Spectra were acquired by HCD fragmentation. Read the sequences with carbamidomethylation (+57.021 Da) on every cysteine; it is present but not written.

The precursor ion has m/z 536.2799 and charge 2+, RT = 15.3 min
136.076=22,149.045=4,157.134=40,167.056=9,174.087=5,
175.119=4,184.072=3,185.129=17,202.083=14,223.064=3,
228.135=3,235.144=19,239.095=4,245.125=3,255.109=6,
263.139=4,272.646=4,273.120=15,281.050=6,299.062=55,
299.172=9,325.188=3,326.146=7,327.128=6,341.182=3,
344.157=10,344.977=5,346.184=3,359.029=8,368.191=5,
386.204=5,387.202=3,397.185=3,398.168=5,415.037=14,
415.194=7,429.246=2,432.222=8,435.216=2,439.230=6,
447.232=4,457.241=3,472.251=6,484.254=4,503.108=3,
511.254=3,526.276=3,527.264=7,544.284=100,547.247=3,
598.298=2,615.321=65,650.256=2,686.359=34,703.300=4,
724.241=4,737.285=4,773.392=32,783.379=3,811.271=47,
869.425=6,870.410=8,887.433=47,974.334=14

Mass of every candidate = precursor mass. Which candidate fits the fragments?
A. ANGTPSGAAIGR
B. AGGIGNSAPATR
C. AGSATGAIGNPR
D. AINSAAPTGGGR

Candidate D. Matches among the b and y ions: 2 for A, 5 for B, 3 for C and 14 for D.

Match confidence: 0.99
Assignments:
mz,ion
175.119,y1 +R
346.184,y4 +GGG
447.232,y5 +T
544.284,y6 +P
272.646,y6^2+
615.321,y7 +A
686.359,y8 +A
773.392,y9 +S
387.202,y9^2+
887.433,y10 +N
185.129,b2 +AI
299.172,b3 +N
386.204,b4 +S
457.241,b5 +A
526.276,y6-18
598.298,y7-17
869.425,y10-18
870.410,y10-17
435.216,y10-18^2+
368.191,b4-18
439.230,b5-18
511.254,b6-17
157.134,a2
429.246,a5
174.087,int. NS-28
184.072,int. NS-18
202.083,int. NS
228.135,int. IN
255.109,int. NSA-18
273.120,int. NSA
341.182,int. AAPT
344.157,int. NSAA